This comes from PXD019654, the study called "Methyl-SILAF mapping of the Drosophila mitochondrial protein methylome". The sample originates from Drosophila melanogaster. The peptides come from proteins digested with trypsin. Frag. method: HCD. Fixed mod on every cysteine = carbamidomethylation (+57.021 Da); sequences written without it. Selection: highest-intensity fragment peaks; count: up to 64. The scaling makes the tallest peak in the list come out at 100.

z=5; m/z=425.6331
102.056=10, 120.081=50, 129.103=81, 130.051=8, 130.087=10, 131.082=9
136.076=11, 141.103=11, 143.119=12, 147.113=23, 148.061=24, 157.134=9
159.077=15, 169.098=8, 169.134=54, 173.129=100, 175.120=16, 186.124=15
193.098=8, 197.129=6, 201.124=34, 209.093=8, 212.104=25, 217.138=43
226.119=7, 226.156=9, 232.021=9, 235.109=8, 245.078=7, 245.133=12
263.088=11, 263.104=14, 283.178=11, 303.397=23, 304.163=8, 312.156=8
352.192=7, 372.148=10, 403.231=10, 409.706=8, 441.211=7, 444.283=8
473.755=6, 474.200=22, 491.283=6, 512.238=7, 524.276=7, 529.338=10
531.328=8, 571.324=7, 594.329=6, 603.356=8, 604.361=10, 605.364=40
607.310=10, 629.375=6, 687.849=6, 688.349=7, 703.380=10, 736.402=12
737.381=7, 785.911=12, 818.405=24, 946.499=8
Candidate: SLAPGKPVDAEIKN(deam)GDKVER
Assignment confidence: high, 99%
Modified residues: deamidation on N14 | Elemental formula: C91H154N26O32 | Mass error: +3.2 ppm | Explained intensity: 32% | Bonds covered: 11 of 19 | Taxon: Drosophila melanogaster | Neutral mass: 2123.129 Da
Peak identities: immonium E at 102.056 | a2 at 173.129 | y1 at 175.120 | b2 at 201.124 | APG internal at 226.119 | PGK internal at 283.178 | y2 at 304.163 | PVD internal at 312.156 | y6(2+) at 352.192 | y3 at 403.231 | y7(2+) at 409.706 | y8(2+) at 473.755 | PVDAE internal at 512.238 | y14(3+) at 524.276 | y4 at 531.328 | PGKPVD internal at 594.329 | y12(2+) at 687.849 | y12(2+) iso1 at 688.349 | y6 at 703.380 | y13(2+) at 737.381 | y14(2+) at 785.911 | y7 at 818.405 | y8 at 946.499